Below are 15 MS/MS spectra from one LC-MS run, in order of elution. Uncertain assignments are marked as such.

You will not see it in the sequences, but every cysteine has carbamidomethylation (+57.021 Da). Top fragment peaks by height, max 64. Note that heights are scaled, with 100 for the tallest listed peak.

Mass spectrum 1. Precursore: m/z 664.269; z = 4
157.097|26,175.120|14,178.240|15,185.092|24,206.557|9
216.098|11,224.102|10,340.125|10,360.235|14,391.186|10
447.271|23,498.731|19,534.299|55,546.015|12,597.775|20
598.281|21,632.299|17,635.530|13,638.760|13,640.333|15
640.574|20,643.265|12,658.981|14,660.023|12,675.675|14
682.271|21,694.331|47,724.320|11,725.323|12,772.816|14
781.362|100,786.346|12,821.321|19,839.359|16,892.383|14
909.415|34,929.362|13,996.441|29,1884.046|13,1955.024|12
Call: SPTSDHVNGHCTS[Phospho]PTSQSCSSGKR
Match confidence: 85%
Could also be: nothing close
Intensity explained: 67%; Neutral mass: 2653.047 Da; Order not fixed by the main ion series: S1-P2, T3-V7, N8-S13, P14-T15, G22-K23
Interpreted peaks: 157.097 a2 | 175.120 y1 | 185.092 b2 | 216.098 SQ internal | 340.125 SDH internal | 360.235 y3 | 391.186 y7(2+) | 447.271 y4 | 498.731 y9(2+) | 534.299 y5 | 597.775 y11(2+) | 598.281 y11(2+) isotope | 632.299 y12-H3PO4(2+) | 638.760 b12-NH3(2+) | 660.023 parent-NH3(4+) | 694.331 y6 | 724.320 b7 | 781.362 y7 | 892.383 y8-NH3 | 909.415 y8 | 996.441 y9

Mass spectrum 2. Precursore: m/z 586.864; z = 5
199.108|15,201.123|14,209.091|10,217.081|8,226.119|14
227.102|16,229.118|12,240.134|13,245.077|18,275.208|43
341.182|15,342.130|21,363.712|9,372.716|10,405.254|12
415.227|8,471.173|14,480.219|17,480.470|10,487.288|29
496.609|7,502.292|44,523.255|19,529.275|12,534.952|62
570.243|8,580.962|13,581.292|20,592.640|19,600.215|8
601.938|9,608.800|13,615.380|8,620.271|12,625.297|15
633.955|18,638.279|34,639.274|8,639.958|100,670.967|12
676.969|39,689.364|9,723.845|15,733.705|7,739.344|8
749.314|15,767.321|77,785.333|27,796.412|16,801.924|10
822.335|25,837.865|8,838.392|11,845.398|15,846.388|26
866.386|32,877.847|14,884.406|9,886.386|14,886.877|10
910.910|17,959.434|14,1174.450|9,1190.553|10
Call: EGKPEDEVEPEDEEKSDEDEKPDKK
Match confidence: 90%
Could also be: nothing close
Intensity explained: 54%; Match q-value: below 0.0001; Neutral mass: 2929.284 Da; Order not fixed by the main ion series: E1-E7, D12-K15, S16-D19, P22-D23
Interpreted peaks: 199.108 PE-CO internal | 201.123 EV-CO internal | 209.091 PE-H2O internal | 217.081 ED-CO internal | 227.102 PE internal | 229.118 EV internal | 245.077 ED internal | 275.208 y2 | 341.182 KPD internal | 342.130 PED internal | 363.712 y6-H2O(2+) | 372.716 y6(2+) | 471.173 PEDE internal | 487.288 y4 | 523.255 b5-H2O | 570.243 PEDEV internal | 600.215 PEDEE internal | 615.380 y5 | 620.271 b11(2+) | 638.279 b6-H2O | 639.958 y16(3+) | 767.321 b7-H2O | 785.333 b7 | 837.865 y14-NH3(2+) | 846.388 y14(2+) | 866.386 b8-H2O | 884.406 b8 | 910.910 y15(2+) | 959.434 y16(2+) | 1190.553 y10

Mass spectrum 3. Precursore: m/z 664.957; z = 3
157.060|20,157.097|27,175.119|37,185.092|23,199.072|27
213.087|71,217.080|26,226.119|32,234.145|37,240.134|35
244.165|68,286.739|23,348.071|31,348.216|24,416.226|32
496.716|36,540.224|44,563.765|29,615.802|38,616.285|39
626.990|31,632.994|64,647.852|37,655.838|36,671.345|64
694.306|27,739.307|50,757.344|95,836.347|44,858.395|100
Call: TASRPEDTPDSPSGPSS[Phospho]PK
Match confidence: 70%
Could also be: TASRPEDTPDS[Phospho]PSGPSSPK (10%); TASRPEDTPDSPSGPS[Phospho]SPK (10%)
Too few site-determining ions to place the modification firmly.
Neutral mass: 1991.849 Da
Interpreted peaks for the first candidate: 157.097 y3-H3PO4(2+) | 244.165 y2 | 416.226 b4 | 739.307 y7 | 757.344 b7 | 836.347 y8 | 858.395 b8

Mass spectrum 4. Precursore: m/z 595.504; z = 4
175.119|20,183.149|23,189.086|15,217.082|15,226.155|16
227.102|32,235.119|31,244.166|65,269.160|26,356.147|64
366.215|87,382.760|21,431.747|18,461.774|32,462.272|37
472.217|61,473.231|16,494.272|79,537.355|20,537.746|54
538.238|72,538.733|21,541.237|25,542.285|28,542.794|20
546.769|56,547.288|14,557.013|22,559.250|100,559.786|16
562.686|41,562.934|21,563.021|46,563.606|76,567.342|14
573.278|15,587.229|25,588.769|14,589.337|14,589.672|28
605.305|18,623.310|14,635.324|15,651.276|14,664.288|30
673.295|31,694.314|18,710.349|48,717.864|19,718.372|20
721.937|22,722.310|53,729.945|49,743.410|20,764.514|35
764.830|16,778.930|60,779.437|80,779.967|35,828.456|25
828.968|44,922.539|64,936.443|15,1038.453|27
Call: RAEDSYTSQHTS[Phospho]PESEGAPHL
Match confidence: 55%
Could also be: RAEDSYTSQHT[Phospho]SPESEGAPHL (15%); RAEDSYTS[Phospho]QHTSPESEGAPHL (15%); RAEDSYT[Phospho]SQHTSPESEGAPHL (10%)
Too few site-determining ions to place the modification firmly.
Neutral mass: 2377.987 Da
Interpreted peaks for the first candidate: 269.160 y2 | 366.215 y3 | 472.217 b4 | 494.272 y5 | 541.237 b5-H2O | 559.250 b5 | 605.305 y6-H2O | 623.310 y6 | 673.295 b12-H3PO4(2+) | 694.314 a6 | 710.349 y7 | 722.310 b6 | 936.443 y9 | 1038.453 b9

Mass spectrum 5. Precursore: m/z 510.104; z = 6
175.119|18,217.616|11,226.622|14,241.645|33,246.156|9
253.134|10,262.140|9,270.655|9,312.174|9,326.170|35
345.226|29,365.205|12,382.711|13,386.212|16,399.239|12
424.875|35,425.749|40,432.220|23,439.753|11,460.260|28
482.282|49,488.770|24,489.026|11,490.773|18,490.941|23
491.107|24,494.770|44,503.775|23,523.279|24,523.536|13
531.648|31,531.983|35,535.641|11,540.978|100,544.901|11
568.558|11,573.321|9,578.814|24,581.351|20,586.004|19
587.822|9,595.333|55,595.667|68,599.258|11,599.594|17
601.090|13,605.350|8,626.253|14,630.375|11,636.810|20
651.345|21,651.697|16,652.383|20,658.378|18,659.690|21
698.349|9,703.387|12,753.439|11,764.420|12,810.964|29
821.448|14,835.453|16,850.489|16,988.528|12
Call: RAHSAQIAKPIRPGHYPASS[Phospho]PTAVHAVR
Match confidence: 95%
Could also be: nothing close
Intensity explained: 58%; Neutral mass: 3054.580 Da; Order not fixed by the main ion series: R1-H3, P10-H15, P17-S20, A26-V27
Interpreted peaks: 175.119 y1 | 217.616 b4-H2O(2+) | 226.622 b4(2+) | 241.645 y4(2+) | 253.134 b5-H2O(2+) | 262.140 b5(2+) | 326.170 b6(2+) | 345.226 y3 | 365.205 b3 | 382.711 b7(2+) | 424.875 y12(3+) | 425.749 y8(2+) | 460.260 y9-H3PO4(2+) | 482.282 y4 | 503.775 y10-H3PO4(2+) | 523.279 b5 | 540.978 b15(3+) | 581.351 y5 | 587.822 y12-H3PO4(2+) | 595.333 b16(3+) | 595.667 b16(3+) isotope | 636.810 y12(2+) | 652.383 y6 | 658.378 PIRPGH internal | 698.349 y19(3+) | 753.439 y7 | 764.420 b7 | 810.964 b15(2+) | 835.453 b8 | 850.489 y8

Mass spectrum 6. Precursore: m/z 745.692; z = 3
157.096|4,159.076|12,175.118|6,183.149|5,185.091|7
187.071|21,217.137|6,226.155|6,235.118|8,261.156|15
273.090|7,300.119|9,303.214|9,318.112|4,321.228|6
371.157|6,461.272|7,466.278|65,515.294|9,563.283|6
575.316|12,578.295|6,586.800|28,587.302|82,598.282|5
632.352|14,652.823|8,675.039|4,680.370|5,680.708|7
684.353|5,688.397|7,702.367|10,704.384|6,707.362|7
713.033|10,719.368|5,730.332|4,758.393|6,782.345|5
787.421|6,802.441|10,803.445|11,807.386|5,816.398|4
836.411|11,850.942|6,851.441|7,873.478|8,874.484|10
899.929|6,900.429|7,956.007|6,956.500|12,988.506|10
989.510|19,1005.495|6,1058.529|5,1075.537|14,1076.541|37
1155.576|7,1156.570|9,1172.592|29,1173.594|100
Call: KPLSVSPSTDGLRS[Phospho]PS[Phospho]PPPR
Match confidence: 85%
Could also be: nothing close
Intensity explained: 18%; Neutral mass: 2234.054 Da; Order not fixed by the main ion series: K1-P2, L3-S14, P15-S16
Interpreted peaks: 175.118 y1 | 226.155 b2 | 321.228 b3-H2O | 466.278 y4 | 563.283 y10-H3PO4(2+) | 632.352 y6-H3PO4 | 704.384 b14-H3PO4(2+) | 713.033 parent-H3PO4(3+) | 730.332 y6 | 836.411 b16-H3PO4(2+) | 899.929 y17-H3PO4(2+) | 900.429 y17-H3PO4(2+) isotope
Looks chimeric with: DAMPSDANLNSINK, charge 2, m/z 745.35; its peaks: 187.071 b2 | 261.156 y2 | 318.112 b3 | 461.272 y4 | 575.316 y5 | 688.397 y6 | 802.441 y7 | 873.478 y8 | 988.506 y9 | 1075.537 y10 | 1172.592 y11

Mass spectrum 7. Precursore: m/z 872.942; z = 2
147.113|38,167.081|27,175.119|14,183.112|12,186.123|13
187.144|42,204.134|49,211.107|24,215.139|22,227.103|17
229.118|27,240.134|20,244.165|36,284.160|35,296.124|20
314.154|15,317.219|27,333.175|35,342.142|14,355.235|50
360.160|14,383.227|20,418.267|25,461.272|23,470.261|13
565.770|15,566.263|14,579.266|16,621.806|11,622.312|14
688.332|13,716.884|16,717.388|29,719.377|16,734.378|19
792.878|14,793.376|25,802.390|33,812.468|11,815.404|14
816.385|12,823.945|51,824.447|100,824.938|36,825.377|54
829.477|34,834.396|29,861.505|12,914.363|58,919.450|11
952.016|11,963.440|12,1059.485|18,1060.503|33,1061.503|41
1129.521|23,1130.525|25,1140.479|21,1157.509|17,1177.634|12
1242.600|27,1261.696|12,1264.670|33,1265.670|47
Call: TIS[Phospho]VSGSTAKDTVTIGK
Match confidence: 95%
Could also be: nothing close
Intensity explained: 34%; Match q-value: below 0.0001; Neutral mass: 1743.869 Da; Order not fixed by the main ion series: T1-I2, S3-V4, G6-A9, K10-V13
Interpreted peaks: 147.113 y1 | 186.123 y2-H2O | 187.144 a2 | 204.134 y2 | 215.139 b2 | 284.160 b3-H3PO4 | 317.219 y3 | 383.227 b4-H3PO4 | 418.267 y4 | 470.261 b5-H3PO4 | 716.884 y15-H3PO4(2+) | 823.945 parent-H3PO4(2+) | 824.447 parent-H3PO4(2+) isotope | 861.505 y8 | 1177.634 y12 | 1264.670 y13 | 1265.670 y13 isotope

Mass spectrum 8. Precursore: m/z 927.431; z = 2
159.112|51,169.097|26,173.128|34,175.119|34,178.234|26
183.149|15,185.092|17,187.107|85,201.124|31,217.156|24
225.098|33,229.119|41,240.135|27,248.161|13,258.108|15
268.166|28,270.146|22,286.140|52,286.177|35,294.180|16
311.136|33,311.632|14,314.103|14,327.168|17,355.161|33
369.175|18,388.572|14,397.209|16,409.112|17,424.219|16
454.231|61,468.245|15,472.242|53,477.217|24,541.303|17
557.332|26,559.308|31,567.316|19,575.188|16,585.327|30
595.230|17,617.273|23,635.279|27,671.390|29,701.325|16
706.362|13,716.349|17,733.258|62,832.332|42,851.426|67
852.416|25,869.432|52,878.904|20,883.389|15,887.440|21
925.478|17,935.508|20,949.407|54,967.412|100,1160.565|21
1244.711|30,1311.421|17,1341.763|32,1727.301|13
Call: SVVEGISSQPGSS[Phospho]PSGTVV
Match confidence: 65%
Could also be: SVVEGISSQPGS[Phospho]SPSGTVV (15%)
Too few site-determining ions to place the modification firmly.
Neutral mass: 1852.847 Da
Interpreted peaks for the first candidate: 159.112 a2 | 169.097 b2-H2O | 187.107 b2 | 217.156 y2 | 268.166 b3-H2O | 286.140 VEG internal | 286.177 b3 | 397.209 b4-H2O | 409.112 PGSS[Phospho] internal | 454.231 b5-H2O | 472.242 b5 | 541.303 y6-H2O | 557.332 a6 | 559.308 y6 | 567.316 b6-H2O | 585.327 b6 | 869.432 b9-H2O | 887.440 b9 | 949.407 y10-H2O | 967.412 y10

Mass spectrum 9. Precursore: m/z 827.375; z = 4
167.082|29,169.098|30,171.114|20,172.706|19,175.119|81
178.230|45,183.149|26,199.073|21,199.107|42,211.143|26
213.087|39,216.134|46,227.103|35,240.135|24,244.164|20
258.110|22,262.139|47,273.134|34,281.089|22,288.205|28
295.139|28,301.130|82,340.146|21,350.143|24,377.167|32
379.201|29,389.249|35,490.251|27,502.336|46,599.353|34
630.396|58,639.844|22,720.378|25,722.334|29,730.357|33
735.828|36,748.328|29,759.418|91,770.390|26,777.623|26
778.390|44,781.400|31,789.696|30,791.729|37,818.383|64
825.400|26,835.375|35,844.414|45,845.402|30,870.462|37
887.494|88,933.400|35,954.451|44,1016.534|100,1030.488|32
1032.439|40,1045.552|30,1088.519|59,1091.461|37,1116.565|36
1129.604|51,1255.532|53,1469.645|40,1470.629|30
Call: SKYSEDSRETTGGAPTMS[Phospho]PDLEQEQLTIR
Match confidence: 70%
Could also be: SKYSEDSRETTGGAPT[Phospho]MSPDLEQEQLTIR (10%)
Too few site-determining ions to place the modification firmly.
Neutral mass: 3305.471 Da
Interpreted peaks for the first candidate: 175.119 y1 | 199.107 b2-NH3 | 216.134 b2 | 288.205 y2 | 379.201 b3 | 389.249 y3 | 502.336 y4 | 630.396 y5 | 870.462 y7-NH3 | 887.494 y7 | 1016.534 y8 | 1129.604 y9 | 1469.645 b14

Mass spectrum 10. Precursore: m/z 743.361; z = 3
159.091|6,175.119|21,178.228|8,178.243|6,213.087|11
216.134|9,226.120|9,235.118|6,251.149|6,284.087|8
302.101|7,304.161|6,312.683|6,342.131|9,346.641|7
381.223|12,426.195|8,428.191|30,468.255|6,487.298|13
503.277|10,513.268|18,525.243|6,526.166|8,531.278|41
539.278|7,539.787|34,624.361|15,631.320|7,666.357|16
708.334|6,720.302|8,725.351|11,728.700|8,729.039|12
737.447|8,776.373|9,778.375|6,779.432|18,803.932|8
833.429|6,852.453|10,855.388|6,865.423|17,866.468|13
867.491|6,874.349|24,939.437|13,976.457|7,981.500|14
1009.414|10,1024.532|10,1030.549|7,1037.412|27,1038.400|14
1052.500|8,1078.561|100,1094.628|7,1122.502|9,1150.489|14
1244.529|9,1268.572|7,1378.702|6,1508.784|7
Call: DRSS[Phospho]PPPGYIPDELHQIAR
Match confidence: 75%
Could also be: DRS[Phospho]SPPPGYIPDELHQIAR (15%)
Too few site-determining ions to place the modification firmly.
Neutral mass: 2227.061 Da
Interpreted peaks for the first candidate: 175.119 y1 | 213.087 PD internal | 251.149 LH internal | 312.683 y5(2+) | 342.131 PDE internal | 428.191 b4-H3PO4 | 487.298 y4 | 525.243 b5-H3PO4 | 526.166 b4 | 531.278 y9-NH3(2+) | 539.787 y9(2+) | 624.361 y5 | 737.447 y6 | 776.373 b8-H3PO4 | 866.468 y7 | 874.349 b8 | 939.437 b9-H3PO4 | 981.500 y8 | 1009.414 a9 | 1037.412 b9 | 1052.500 b10-H3PO4 | 1078.561 y9 | 1122.502 a10 | 1150.489 b10 | 1508.784 y13

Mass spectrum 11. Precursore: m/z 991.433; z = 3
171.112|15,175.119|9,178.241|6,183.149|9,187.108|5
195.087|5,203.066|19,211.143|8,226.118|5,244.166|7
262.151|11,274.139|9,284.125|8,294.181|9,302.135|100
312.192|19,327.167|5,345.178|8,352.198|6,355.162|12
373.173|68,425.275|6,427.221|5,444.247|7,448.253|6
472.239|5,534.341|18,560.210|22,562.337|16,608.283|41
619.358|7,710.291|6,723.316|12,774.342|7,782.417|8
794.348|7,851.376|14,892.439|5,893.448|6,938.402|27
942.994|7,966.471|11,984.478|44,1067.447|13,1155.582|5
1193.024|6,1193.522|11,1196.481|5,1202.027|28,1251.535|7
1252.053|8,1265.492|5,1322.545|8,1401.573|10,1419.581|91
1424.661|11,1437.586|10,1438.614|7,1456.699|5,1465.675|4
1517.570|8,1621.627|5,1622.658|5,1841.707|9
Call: SDVAVPLTLHGYSDPGS[Phospho]EESGADCSVSR
Match confidence: 85%
Could also be: nothing close
Intensity explained: 73%; Neutral mass: 2971.277 Da; Order not fixed by the main ion series: S1-D2, P6-D14, P15-S17, S25-V26
Interpreted peaks: 171.112 VA internal | 175.119 y1 | 183.149 PL-CO internal | 187.108 SV internal | 195.087 HG internal | 203.066 b2 | 211.143 PL internal | 262.151 y2 | 274.139 a3 | 284.125 b3-H2O | 294.181 PLT-H2O internal | 302.135 b3 | 312.192 PLT internal | 345.178 a4 | 352.198 TLH internal | 355.162 b4-H2O | 373.173 b4 | 425.275 PLTL internal | 444.247 a5 | 448.253 y4 | 472.239 b5 | 562.337 PLTLH internal | 608.283 y5 | 619.358 PLTLHG internal | 710.291 y14-H3PO4(2+) | 723.316 y6 | 794.348 y7 | 851.376 y8 | 938.402 y9 | 1067.447 y10 | 1196.481 y11 | 1202.027 y23-H3PO4(2+) | 1265.492 y12-H3PO4 | 1322.545 y13-H3PO4 | 1419.581 y14-H3PO4 | 1517.570 y14 | 1621.627 y16-H3PO4 | 1841.707 y18-H3PO4

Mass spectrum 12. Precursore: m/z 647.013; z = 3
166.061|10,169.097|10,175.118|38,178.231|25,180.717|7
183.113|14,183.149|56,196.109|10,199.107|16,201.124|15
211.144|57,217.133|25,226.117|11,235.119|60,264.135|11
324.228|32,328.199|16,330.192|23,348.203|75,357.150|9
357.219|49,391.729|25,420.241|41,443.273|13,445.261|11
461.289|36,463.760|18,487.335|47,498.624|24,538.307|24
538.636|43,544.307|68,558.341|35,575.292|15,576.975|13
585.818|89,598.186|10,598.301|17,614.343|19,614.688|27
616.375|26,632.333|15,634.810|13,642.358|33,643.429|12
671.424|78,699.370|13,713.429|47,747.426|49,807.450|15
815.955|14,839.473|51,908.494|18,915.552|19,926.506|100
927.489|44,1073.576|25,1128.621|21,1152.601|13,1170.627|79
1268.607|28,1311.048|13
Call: LPHPILPFSGS[Phospho]PEALKR
Match confidence: 99%
Could also be: nothing close
Intensity explained: 69%; Neutral mass: 1938.017 Da; Order not fixed by the main ion series: L1-P2, P7-F8, S9-S11, A14-K16
Interpreted peaks: 175.118 y1 | 183.149 a2 | 211.144 b2 | 235.119 PH internal | 324.228 PIL internal | 330.192 b3-H2O | 348.203 b3 | 357.219 y6(2+) | 391.729 y7-H3PO4(2+) | 420.241 y8-H3PO4(2+) | 445.261 b4 | 461.289 HPIL internal | 463.760 y9-H3PO4(2+) | 487.335 y4 | 558.341 b5 | 585.818 y11-H3PO4(2+) | 616.375 y5 | 634.810 y11(2+) | 642.358 y12-H3PO4(2+) | 643.429 a6 | 671.424 b6 | 713.429 y6 | 747.426 y14-H3PO4(2+) | 815.955 y15-H3PO4(2+) | 839.473 y8-H3PO4 | 915.552 b8 | 926.506 y9-H3PO4 | 1073.576 y10-H3PO4 | 1128.621 b11-H3PO4 | 1170.627 y11-H3PO4 | 1268.607 y11

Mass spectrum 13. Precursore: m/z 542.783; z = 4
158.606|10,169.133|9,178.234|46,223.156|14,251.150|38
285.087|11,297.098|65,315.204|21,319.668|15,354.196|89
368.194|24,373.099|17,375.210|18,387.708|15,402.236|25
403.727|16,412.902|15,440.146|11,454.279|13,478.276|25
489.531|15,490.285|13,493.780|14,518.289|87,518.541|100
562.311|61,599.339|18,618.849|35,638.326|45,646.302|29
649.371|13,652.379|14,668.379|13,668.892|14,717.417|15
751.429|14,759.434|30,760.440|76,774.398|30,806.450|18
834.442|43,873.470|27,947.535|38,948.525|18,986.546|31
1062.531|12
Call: DSRPLS[Phospho]PVLHLVKDESPAK
Match confidence: 70%
Could also be: DS[Phospho]RPLSPVLHLVKDESPAK (25%)
Too few site-determining ions to place the modification firmly.
Neutral mass: 2167.103 Da
Interpreted peaks for the first candidate: 223.156 LH-CO internal | 251.150 LH internal | 315.204 y3 | 319.668 b6-H3PO4(2+) | 368.194 b7-H3PO4(2+) | 375.210 y10(3+) | 387.708 y7(2+) | 402.236 y4 | 412.902 y11(3+) | 454.279 SRPL internal | 478.276 y13(3+) | 493.780 y9(2+) | 518.289 parent-H3PO4(4+) | 518.541 parent-H3PO4(4+) isotope | 562.311 y10(2+) | 599.339 b11-H3PO4(2+) | 618.849 y11(2+) | 638.326 b6-H3PO4 | 646.302 y6 | 668.379 y12(2+) | 751.429 y14-H3PO4(2+) | 774.398 y7 | 834.442 b8-H3PO4 | 873.470 y8 | 947.535 b9-H3PO4 | 986.546 y9

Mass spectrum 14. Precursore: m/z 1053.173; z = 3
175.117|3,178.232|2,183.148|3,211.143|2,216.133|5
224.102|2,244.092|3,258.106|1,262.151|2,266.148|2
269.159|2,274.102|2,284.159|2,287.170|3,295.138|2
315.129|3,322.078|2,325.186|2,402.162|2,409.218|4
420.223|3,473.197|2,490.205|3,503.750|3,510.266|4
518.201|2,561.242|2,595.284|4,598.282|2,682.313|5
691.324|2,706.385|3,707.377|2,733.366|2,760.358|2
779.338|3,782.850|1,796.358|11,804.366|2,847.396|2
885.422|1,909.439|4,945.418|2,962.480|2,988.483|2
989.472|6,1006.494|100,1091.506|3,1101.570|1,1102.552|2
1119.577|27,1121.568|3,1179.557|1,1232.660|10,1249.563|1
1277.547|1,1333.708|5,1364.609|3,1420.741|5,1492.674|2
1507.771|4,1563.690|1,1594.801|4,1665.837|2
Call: SKAPGS[Phospho]PVSSLSADQASSSTLLPLNSGEFSR
Match confidence: 95%
Could also be: nothing close
Intensity explained: 88%; Neutral mass: 3156.497 Da; Order not fixed by the main ion series: S1-K2, P4-V8, S9-L11, S12-D14, G27-E28
Interpreted peaks: 175.117 y1 | 183.148 LP-CO internal | 211.143 LP internal | 216.133 b2 | 244.092 DQ internal | 262.151 y2 | 266.148 PVS-H2O internal | 269.159 b3-H2O | 274.102 SAD internal | 284.159 PVS internal | 287.170 b3 | 315.129 ADQ internal | 322.078 PGS[Phospho] internal | 325.186 PLN internal | 402.162 SADQ internal | 409.218 y3 | 503.750 y9(2+) | 510.266 b6-H3PO4 | 518.201 PGS[Phospho]PV internal | 595.284 y5 | 598.282 PLNSGE internal | 682.313 y6 | 706.385 b8-H3PO4 | 733.366 b16-H3PO4(2+) | 779.338 y7-NH3 | 796.358 y7 | 804.366 b8 | 909.439 y8 | 988.483 y9-H2O | 989.472 y9-NH3 | 1006.494 y9 | 1091.506 b11 | 1101.570 y10-H2O | 1102.552 y10-NH3 | 1119.577 y10 | 1232.660 y11 | 1333.708 y12 | 1364.609 b14 | 1420.741 y13 | 1492.674 b15 | 1507.771 y14 | 1563.690 b16 | 1594.801 y15 | 1665.837 y16

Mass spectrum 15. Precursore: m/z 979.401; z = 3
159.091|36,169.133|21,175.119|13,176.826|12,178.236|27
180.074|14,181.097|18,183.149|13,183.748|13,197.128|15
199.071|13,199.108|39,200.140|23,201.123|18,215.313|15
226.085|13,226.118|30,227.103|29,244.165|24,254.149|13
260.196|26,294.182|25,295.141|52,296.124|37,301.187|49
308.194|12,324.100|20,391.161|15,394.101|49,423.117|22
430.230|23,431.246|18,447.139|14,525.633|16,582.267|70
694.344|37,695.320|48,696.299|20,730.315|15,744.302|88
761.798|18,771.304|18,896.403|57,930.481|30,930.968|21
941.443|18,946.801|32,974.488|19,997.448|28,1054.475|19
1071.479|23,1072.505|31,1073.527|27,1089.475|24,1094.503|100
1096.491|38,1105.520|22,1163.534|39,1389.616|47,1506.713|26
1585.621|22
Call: SSSFQDLYCMMVPES[Phospho]PTSDYTEGPK
Match confidence: 90%
Could also be: nothing close
Intensity explained: 41%; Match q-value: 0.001; Neutral mass: 2935.181 Da; Order not fixed by the main ion series: S1-V12, P13-S15, S18-D19, Y20-T21, P24-K25
Interpreted peaks: 244.165 y2 | 301.187 y3 | 391.161 b4-H2O | 394.101 PES[Phospho] internal | 423.117 CMM internal | 430.230 y4 | 582.267 y11-H3PO4(2+) | 694.344 y6 | 695.320 y13-H3PO4(2+) | 744.302 y13(2+) | 896.403 y8 | 997.448 y9 | 1094.503 y10 | 1163.534 y11-H3PO4 | 1389.616 y13-H3PO4

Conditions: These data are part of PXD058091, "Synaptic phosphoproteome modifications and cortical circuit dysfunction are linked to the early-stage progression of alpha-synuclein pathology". Species: Mus musculus. Cortex homogenized in ammonium bicarbonate with inhibitors, acetone precipitated, reduced/alkylated (iodoethanol), barocycler trypsin digestion, C18 desalting, PolyMAC phosphopeptide enrichment; nanoLC C18 160-min gradient, Orbitrap Fusion Lumos DDA HCD. The sample: strain: C57; material: sensorimotor cortex homogenate; treatment: alpha-synuclein preformed fibrils; time: 3 months post-injection; extract: phosphopeptide enrichment (PolyMAC). The sample was digested using trypsin. The instrument in this experiment was Orbitrap Fusion Lumos; ions were fragmented by HCD.